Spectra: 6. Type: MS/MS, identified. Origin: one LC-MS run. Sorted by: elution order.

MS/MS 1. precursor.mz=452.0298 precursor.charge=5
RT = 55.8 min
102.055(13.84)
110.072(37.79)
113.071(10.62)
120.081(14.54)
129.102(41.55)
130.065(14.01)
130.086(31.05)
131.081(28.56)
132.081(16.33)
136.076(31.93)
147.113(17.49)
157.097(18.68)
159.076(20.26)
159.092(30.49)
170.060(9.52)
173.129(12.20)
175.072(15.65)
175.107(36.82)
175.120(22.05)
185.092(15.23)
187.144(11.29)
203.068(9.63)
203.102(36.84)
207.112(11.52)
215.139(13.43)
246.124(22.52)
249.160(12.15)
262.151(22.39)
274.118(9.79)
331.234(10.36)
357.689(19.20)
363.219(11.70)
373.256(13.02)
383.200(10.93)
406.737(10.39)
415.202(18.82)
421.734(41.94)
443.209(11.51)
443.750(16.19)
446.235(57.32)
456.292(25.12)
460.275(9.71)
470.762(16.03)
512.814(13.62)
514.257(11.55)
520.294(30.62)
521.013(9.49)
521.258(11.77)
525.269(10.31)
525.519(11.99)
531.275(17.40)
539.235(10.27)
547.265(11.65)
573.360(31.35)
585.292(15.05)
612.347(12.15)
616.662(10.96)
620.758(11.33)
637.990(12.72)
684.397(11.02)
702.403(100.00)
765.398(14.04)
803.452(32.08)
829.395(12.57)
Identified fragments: 110.072 (imm. H); 520.294 (y4); 159.092 (imm. W); 131.081 (a2); 456.292 (y4-CH4SO); 175.120 (y1); 159.076 (b2); 357.689 (y6^2+); 415.202 (y7^2+); 765.398 (y7-CH4SO); 102.055 (imm. E); 373.256 (y3); 637.990 (y16^3+); 829.395 (y7); 383.200 (y16^5+)
Suggested sequence: ASWTRPEKQETLDGHM[Oxidation]VVR - fairly high, 90%
Probably co-isolated: TTELEALK (2+), giving 147.113 (y1); 203.102 (b2); 331.234 (y3); 460.275 (y4); 573.360 (y5); 702.403 (y6); 803.452 (y7)

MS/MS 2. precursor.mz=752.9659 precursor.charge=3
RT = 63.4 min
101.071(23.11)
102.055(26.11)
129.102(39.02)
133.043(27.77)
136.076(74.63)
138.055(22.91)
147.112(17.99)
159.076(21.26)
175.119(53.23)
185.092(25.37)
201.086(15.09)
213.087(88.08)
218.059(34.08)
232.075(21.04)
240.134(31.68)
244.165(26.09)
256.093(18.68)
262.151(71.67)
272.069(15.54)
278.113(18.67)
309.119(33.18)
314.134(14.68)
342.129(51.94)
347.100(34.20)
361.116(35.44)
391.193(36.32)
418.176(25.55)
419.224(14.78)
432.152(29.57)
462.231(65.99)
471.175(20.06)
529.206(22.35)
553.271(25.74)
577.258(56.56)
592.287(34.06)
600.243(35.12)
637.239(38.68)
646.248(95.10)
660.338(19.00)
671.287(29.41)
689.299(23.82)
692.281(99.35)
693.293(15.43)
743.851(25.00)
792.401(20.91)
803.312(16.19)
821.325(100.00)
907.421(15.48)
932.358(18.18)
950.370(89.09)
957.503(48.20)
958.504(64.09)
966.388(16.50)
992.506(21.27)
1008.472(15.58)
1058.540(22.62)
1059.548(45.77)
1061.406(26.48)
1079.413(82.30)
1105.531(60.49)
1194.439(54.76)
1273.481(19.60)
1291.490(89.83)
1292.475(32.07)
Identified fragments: 821.325 (y7); 692.281 (y6); 646.248 (y11^2+); 1291.490 (y11); 950.370 (y8); 213.087 (int. PD); 1079.413 (y9); 136.076 (imm. Y); 262.151 (y2); 462.231 (y4); 577.258 (y5); 1194.439 (y10); 175.119 (y1); 342.129 (int. PDE); 637.239 (y11-H2O^2+); 391.193 (y3); 361.116 (int. C[Carbamidomethyl]AE); 600.243 (b6-H2O); 240.134 (b3-H2O); 432.152 (int. C[Carbamidomethyl]AEA); 671.287 (b7-H2O); 133.043 (imm. C(cam)); 1061.406 (y9-H2O); 102.055 (imm. E); 418.176 (b4); 185.092 (int. PD-CO); 689.299 (b7); 159.076 (b2); 232.075 (int. C[Carbamidomethyl]A); 471.175 (int. PDEE); 1273.481 (y11-H2O); 278.113 (int. YN); 932.358 (y8-H2O); 803.312 (y7-H2O); 201.086 (int. AE)
Suggested sequence: ASVC[Carbamidomethyl]AEAYNPDEEEDDAESR - high, 99%

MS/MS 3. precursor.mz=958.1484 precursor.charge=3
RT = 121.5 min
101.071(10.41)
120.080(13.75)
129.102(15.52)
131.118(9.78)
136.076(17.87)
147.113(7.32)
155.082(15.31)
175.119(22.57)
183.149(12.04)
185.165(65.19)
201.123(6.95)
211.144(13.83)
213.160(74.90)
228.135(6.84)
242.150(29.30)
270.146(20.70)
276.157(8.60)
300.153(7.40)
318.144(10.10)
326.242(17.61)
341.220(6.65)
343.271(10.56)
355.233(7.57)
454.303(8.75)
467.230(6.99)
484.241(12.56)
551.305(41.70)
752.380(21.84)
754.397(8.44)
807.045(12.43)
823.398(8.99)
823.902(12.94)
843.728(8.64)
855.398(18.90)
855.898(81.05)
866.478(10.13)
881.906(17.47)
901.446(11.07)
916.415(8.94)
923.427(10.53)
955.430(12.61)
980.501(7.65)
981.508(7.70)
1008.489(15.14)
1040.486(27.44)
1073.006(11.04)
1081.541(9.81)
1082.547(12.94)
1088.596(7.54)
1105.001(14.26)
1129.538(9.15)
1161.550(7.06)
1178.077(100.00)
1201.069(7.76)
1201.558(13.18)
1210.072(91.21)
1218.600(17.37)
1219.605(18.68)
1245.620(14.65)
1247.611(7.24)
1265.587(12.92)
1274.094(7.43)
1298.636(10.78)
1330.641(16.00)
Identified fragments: 1178.077 (y21-CH4SO^2+); 1210.072 (y21^2+); 213.160 (b2); 185.165 (a2); 551.305 (y4); 242.150 (int. LQ); 1040.486 (y18^2+); 175.119 (y1); 752.380 (y12^2+); 136.076 (imm. Y); 326.242 (b3); 881.906 (y15^2+); 1330.641 (y23^2+); 1008.489 (y18-CH4SO^2+); 1105.001 (y19^2+); 211.144 (int. PL); 1201.558 (y21-NH3^2+); 1265.587 (y22-NH3^2+); 955.430 (y16^2+); 183.149 (int. PL-CO); 1073.006 (y19-CH4SO^2+); 1298.636 (y23-CH4SO^2+); 923.427 (y16-CH4SO^2+); 101.071 (imm. Q); 454.303 (b4); 276.157 (y4^2+); 1201.069 (y21-H2O^2+); 355.233 (int. ILQ); 1274.094 (y22^2+); 300.153 (int. LEG); 1161.550 (y20^2+); 228.135 (int. IN)
Suggested sequence: VILQPLEGIM[Oxidation]GSDYINANYVDGYRR - fairly high, 90%

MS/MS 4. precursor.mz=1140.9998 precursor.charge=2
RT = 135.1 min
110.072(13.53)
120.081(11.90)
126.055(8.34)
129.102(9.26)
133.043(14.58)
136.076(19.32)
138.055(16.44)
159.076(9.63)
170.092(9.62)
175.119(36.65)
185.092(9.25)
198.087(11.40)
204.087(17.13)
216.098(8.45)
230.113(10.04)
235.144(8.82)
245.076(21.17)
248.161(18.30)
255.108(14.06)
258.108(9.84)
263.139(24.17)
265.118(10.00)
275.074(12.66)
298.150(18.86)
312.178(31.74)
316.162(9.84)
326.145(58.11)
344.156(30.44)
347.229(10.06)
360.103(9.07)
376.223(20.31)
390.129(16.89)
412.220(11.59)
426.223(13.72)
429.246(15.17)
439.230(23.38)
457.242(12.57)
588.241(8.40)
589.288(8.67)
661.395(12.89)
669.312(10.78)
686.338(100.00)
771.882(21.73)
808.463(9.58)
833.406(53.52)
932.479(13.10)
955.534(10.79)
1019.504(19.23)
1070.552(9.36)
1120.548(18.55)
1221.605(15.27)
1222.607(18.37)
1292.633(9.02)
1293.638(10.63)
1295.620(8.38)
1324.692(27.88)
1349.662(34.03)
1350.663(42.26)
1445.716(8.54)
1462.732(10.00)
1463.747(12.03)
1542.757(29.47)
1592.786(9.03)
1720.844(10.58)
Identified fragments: 686.338 (y12-NH3^2+); 326.145 (int. PGGN); 1542.757 (y14); 771.882 (y14^2+); 136.076 (imm. Y); 248.161 (y2); 390.129 (b3-H2O); 661.395 (y6); 120.081 (imm. F); 955.534 (y8); 347.229 (y3); 265.118 (a2); 808.463 (y7); 1070.552 (y9); 129.102 (y1-H2O); 360.103 (int. DED); 1445.716 (y13); 588.241 (int. PGGNFD)
Suggested sequence: EYDEDSPGGNFDFFSNLVTK - fairly high, 90%

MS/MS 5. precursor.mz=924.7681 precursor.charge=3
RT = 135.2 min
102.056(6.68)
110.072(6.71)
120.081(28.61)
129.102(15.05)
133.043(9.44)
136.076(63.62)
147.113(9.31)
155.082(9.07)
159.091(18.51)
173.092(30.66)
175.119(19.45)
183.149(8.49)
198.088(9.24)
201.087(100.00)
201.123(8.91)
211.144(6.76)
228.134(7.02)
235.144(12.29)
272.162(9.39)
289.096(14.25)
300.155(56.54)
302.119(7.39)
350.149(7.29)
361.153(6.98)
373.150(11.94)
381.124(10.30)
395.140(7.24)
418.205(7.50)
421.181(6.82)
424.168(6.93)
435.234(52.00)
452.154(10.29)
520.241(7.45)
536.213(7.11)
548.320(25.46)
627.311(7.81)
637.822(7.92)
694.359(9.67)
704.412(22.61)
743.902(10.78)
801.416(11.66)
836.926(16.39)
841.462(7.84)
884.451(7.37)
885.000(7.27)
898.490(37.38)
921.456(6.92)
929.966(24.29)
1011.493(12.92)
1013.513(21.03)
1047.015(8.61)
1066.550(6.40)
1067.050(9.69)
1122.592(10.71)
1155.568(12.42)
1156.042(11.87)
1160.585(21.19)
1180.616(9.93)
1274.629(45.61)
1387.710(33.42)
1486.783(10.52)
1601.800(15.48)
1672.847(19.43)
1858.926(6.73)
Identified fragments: 201.087 (b2); 136.076 (imm. Y); 300.155 (b3); 435.234 (y3); 1274.629 (y11); 898.490 (y8); 1387.710 (y12); 173.092 (a2); 120.081 (imm. F); 548.320 (y4); 929.966 (y16^2+); 704.412 (y6); 1160.585 (y10); 1013.513 (y9); 175.119 (y1); 1672.847 (y15); 159.091 (imm. W); 836.926 (y15^2+); 1601.800 (y14); 289.096 (int. GC[Carbamidomethyl]A); 1011.493 (y17^2+); 373.150 (int. WAD); 1486.783 (y13); 381.124 (int. YGC[Carbamidomethyl]); 694.359 (y12^2+); 133.043 (imm. C(cam)); 272.162 (a3); 1047.015 (y18^2+); 183.149 (int. LP-CO); 637.822 (y11^2+); 841.462 (y7); 418.205 (y3-NH3); 520.241 (b5); 350.149 (int. YW); 395.140 (int. C[Carbamidomethyl]AY); 536.213 (int. YWAD); 228.134 (int. IN); 921.456 (y16-NH3^2+); 211.144 (int. LP); 1858.926 (y16); 110.072 (imm. H); 102.056 (imm. E)
Suggested sequence: AEVYGC[Carbamidomethyl]AYWADVINFDGHGVLPYR - high, 99%

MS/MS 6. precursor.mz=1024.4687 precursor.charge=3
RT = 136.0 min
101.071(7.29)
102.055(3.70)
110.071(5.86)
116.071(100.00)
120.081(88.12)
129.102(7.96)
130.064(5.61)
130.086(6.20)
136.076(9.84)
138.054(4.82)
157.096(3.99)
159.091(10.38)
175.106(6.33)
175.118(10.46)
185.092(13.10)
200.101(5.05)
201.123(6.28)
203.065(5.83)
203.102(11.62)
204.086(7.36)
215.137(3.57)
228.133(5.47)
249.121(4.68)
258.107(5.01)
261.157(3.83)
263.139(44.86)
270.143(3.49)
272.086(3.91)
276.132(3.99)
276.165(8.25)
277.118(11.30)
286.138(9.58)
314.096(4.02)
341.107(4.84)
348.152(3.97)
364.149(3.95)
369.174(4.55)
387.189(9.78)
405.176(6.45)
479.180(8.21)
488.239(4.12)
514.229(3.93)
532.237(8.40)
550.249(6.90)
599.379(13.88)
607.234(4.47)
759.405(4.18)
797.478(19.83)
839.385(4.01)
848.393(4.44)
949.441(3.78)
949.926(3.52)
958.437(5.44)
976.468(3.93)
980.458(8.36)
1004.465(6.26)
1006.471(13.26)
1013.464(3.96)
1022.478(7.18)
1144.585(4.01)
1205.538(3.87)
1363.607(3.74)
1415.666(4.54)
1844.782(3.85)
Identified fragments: 116.071 (y1); 120.081 (imm. F); 263.139 (y2); 185.092 (b2-H2O); 203.102 (b2); 277.118 (int. FE); 159.091 (imm. W); 136.076 (imm. Y); 387.189 (b4-H2O); 286.138 (b3-H2O); 101.071 (imm. Q); 1022.478 (b18^2+); 550.249 (b5-H2O); 405.176 (int. QFE); 175.106 (a2); 201.123 (int. SL); 110.071 (imm. H); 203.065 (int. SD); 958.437 (b17^2+); 200.101 (int. AQ); 249.121 (int. FE-CO); 1415.666 (b13); 276.132 (int. QF); 1013.464 (b18-H2O^2+); 364.149 (int. FES); 1205.538 (b11); 261.157 (int. LF); 949.441 (b9-H2O); 102.055 (imm. E); 949.926 (b17-NH3^2+)
Suggested sequence: TTTTYLDNGTHPIQDWAQFESDSSLFP - fairly high, 90%

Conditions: Origin (species): Mus musculus. Sample conditions: genotype: wild type; material: forebrain; extract: integral membrane fraction (carbonate-extracted); time: adult. Peptides were generated by digestion with trypsin.